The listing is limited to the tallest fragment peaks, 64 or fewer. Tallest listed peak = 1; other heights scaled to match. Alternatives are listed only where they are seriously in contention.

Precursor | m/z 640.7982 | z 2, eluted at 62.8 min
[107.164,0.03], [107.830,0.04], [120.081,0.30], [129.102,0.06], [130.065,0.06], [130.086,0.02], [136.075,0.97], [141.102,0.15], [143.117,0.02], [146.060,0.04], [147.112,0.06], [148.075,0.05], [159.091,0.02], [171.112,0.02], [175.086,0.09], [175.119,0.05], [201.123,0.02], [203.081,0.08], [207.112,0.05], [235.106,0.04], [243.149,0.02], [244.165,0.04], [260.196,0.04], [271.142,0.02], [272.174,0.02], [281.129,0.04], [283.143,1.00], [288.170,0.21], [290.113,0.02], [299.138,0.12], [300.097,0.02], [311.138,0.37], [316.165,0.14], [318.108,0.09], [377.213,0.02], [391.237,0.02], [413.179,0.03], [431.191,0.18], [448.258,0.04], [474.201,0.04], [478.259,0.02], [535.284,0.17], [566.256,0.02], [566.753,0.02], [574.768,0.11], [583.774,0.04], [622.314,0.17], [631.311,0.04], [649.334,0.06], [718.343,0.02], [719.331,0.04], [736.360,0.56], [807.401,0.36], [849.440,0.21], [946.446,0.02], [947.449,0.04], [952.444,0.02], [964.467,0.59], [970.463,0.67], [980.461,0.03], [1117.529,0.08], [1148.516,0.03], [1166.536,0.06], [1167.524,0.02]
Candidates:
- YFYASNSGMLK [very likely]
Calculated monoisotopic mass: 1279.5907 Da
Explained intensity: 64%
Backbone bonds with an ion: 10 of 10
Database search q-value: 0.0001
Identified fragments:
mz,ion
120.08,imm(F)
129.10,y1-18
130.09,y1-17
136.08,imm(Y)
147.11,y1
207.11,internal-YA-28
235.11,internal-YA
260.20,y2
283.14,a2
311.14,b2
316.17,y6-18^2
391.24,y3
448.26,y4
474.20,b3
535.28,y5
649.33,y6
719.33,y7-17
736.36,y7
807.40,y8
952.44,y9-18
970.46,y9
1117.53,y10

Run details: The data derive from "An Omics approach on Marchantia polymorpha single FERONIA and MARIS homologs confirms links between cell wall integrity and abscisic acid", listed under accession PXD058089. The sample was prepared from Marchantia polymorpha. Conditions of this sample: run type: fraction series; material: thallus with rhizoids; pooled conditions: Tak-1, Tak-2, Mpfer-1, Mpmri-1; extract: strong cation exchange fractionation; fraction: SCX fraction 8. The digesting enzyme was trypsin. Peptides were fragmented with HCD and the spectra were recorded on Q Exactive Plus.